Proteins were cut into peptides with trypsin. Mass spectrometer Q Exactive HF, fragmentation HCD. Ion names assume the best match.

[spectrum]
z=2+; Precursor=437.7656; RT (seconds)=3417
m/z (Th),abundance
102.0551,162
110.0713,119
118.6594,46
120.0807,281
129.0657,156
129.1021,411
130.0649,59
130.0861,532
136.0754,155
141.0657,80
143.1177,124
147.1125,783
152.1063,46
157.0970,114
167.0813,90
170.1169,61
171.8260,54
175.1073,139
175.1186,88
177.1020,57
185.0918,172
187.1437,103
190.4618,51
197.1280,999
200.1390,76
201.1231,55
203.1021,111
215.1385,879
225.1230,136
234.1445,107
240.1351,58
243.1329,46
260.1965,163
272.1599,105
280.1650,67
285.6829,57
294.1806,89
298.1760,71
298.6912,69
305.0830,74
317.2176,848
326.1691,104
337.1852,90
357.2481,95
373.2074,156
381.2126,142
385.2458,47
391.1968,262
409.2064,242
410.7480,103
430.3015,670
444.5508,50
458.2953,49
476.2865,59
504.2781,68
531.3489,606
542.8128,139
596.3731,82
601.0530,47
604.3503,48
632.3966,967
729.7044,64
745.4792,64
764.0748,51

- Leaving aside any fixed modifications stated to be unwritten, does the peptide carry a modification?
  No.

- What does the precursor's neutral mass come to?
  873.517 Da, found by subtracting 1.00728 from the m/z and multiplying the difference by 2.

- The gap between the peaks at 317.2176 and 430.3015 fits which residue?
  A difference of 113.0839 is observed; it matches leucine or isoleucine (L/I), residue mass 113.0841.

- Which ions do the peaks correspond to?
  [(147.1125, "y1"), (260.1965, "y2"), (317.2176, "y3"), (430.3015, "y4"), (531.3489, "y5"), (632.3966, "y6"), (745.4792, "y7"), (243.1329, "b2"), (129.1021, "y1-H2O"), (130.0861, "y1-NH3"), (225.1230, "b2-H2O"), (326.1691, "b3-H2O"), (102.0551, "a1"), (215.1385, "a2"), (175.1073, "internal TT-CO"), (185.0918, "internal TT-H2O"), (203.1021, "internal TT"), (272.1599, "internal TLG"), (373.2074, "internal TTLG"), (385.2458, "internal TLGI")]

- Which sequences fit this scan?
    ELTTLGIK [firm]

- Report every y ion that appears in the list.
  y1, y2, y3, y4, y5, y6 and y7.